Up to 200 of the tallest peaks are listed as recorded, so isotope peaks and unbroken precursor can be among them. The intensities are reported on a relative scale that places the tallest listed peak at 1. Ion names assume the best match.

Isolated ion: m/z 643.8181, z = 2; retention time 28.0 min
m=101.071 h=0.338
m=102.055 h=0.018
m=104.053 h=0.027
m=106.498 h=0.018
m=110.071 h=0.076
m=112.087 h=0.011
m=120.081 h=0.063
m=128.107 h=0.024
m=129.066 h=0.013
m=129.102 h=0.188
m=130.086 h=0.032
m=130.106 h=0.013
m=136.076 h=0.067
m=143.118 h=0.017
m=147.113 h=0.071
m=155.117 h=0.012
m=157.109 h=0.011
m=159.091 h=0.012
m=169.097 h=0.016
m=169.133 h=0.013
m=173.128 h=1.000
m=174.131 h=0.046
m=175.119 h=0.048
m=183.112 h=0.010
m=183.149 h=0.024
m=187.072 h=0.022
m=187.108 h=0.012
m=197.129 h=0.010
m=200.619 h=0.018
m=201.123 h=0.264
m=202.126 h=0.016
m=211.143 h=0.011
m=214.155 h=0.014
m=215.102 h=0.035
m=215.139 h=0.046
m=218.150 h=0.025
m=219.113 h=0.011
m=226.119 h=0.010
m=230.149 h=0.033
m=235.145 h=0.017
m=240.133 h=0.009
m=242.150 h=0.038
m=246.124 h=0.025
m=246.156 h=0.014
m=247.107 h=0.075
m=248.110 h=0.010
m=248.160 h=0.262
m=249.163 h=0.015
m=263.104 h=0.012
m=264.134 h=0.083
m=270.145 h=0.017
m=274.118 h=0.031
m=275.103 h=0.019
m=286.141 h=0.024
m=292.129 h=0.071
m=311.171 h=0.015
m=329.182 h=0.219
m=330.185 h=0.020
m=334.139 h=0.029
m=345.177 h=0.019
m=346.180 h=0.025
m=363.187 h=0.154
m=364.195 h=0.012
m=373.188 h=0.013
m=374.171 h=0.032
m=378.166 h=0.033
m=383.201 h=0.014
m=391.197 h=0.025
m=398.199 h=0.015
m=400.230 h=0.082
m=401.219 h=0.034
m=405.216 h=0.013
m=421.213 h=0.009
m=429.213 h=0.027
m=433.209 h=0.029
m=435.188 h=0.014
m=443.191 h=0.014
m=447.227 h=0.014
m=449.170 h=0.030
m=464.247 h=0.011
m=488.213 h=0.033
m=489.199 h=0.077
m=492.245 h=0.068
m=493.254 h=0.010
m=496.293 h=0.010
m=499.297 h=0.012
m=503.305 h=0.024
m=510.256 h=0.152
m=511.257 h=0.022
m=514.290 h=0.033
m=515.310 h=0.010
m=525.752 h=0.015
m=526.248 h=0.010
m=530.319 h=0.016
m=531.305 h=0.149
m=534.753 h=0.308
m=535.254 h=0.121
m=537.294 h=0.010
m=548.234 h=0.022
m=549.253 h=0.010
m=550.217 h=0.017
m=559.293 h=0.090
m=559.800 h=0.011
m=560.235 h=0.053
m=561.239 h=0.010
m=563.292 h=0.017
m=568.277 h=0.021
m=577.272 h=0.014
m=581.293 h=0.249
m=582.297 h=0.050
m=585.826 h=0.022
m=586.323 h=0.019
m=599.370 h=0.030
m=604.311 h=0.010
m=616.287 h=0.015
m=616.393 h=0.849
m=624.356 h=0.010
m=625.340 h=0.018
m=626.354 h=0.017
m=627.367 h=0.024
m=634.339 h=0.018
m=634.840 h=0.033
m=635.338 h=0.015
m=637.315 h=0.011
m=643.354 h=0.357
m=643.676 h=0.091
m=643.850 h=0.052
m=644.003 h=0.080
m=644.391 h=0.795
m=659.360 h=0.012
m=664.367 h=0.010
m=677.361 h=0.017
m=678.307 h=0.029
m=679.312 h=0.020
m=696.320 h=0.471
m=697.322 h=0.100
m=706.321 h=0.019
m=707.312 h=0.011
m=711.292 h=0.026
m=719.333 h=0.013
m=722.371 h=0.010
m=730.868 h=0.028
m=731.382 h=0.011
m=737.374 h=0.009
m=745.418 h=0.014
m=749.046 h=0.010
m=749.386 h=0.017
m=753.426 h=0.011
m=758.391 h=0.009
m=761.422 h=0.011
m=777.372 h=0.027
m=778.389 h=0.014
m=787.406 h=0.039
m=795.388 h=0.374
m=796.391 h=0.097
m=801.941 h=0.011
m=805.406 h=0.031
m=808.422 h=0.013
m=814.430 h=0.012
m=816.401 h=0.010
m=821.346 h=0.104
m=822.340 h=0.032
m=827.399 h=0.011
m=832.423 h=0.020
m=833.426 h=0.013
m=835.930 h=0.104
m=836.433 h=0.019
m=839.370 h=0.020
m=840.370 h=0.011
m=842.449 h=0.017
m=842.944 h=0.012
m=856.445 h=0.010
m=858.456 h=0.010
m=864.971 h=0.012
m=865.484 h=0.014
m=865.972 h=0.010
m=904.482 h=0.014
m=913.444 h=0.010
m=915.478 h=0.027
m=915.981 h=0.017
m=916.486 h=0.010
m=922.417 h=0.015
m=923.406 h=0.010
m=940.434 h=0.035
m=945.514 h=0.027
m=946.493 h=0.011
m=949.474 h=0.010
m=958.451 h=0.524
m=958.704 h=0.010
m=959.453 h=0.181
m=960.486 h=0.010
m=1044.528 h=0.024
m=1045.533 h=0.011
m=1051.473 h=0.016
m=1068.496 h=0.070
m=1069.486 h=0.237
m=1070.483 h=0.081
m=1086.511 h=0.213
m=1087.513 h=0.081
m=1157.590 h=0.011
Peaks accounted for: y1 = 147.113, y2 = 248.160, y3 = 363.187, y4 = 510.256, y5 = 581.293, y6 = 696.320, y7 = 795.388, y7(2+) = 398.199, y8 = 958.451, y9 = 1086.511, b2 = 201.123, b3 = 329.182, b4 = 492.245, b7 = 777.372, y1-H2O = 129.102, y1-NH3 = 130.086, y2-H2O = 230.149, y3-H2O = 345.177, y6-H2O = 678.307, y8-H2O = 940.434, y9-H2O = 1068.496, y9-NH3 = 1069.486, y9-H2O(2+) = 534.753, b2-H2O = 183.112, b3-H2O = 311.171, a2 = 173.128, a4 = 464.247, a7 = 749.386, DA internal = 187.072, VD-CO internal = 187.108, IQ-CO internal = 214.155, VD internal = 215.102, AF internal = 219.113, IQ internal = 242.150, FD internal = 263.104, QY-CO internal = 264.134, VDA internal = 286.141, QY internal = 292.129, DAF internal = 334.139, YVD internal = 378.166, QYV internal = 391.197, IQY internal = 405.216, VDAF internal = 433.209, AFDT internal = 435.188, immonium Q = 101.071, immonium F = 120.081, immonium Y = 136.076, y1-H2O isotope = 130.106, a2 isotope = 174.131, b2 isotope = 202.126, y2 isotope = 249.163, b3 isotope = 330.185, y4 isotope = 511.257, y9-H2O(2+) isotope = 535.254, y5 isotope = 582.297, y6-H2O isotope = 679.312, y6 isotope = 697.322, y7 isotope = 796.391, y8 isotope = 959.453, y9-NH3 isotope = 1070.483, y9 isotope = 1087.513
Peptide: SIQYVDAFDTK
Conf.: very strong, 99%
Other candidates: nothing close
Modifications: none
Elemental formula: C58H87N13O20
Theoretical neutral mass: 1285.6190 Da
Intensity explained: 57%
Cleavages seen: 9 of 10
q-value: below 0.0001
Protein: 4-hydroxy-3-methylbut-2-enyl diphosphate reductase (ispH, B2UM22)
Order taken from the database: S1-I2

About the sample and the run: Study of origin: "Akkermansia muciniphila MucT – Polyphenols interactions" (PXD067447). The biological source of the sample is Akkermansia muciniphila ATCC BAA-835. The sample: strain: MucT (ATCC BAA-835); material: cells; medium: basal medium; treatment: vehicle control; time: 21 h. The protease here was trypsin. How were the spectra acquired? On Orbitrap Exploris 480, using HCD.